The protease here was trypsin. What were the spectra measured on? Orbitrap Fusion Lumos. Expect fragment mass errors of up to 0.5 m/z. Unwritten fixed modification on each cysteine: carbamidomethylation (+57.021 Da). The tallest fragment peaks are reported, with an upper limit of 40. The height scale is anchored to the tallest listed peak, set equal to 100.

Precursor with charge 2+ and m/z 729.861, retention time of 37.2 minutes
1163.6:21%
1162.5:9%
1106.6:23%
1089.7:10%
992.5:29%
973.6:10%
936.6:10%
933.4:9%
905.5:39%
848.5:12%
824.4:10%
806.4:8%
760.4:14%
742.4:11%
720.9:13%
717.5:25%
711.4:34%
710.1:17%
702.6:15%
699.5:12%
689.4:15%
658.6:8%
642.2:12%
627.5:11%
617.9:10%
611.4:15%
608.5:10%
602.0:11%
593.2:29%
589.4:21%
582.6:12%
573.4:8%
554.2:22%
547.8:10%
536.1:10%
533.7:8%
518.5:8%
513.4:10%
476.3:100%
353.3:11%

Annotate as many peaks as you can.
y4+ 476.3
y5+ +I 589.4
y6+ +Q 717.5
y7+ +M 848.5
y8+ +G 905.5
y9+ +S 992.5
y10+ +N 1106.6
y11++ +Q 617.9
b3+ +(-17.03)-QIQ 353.3
b5+ +NS 554.2
b6+ +G 611.4
b7+ +M 742.4
b6-H2O+ 593.2
p-H2O++ 720.9

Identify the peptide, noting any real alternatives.
(-17.03)-QIQNSGMQIPGFR
Estimated confidence: near certain, 99%

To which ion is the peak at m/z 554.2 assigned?
The ion observed at m/z 554.2 is b5+. It represents the first 5 residues (QIQNS), charge 1+.

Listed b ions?
b3, b5, b6 and b7.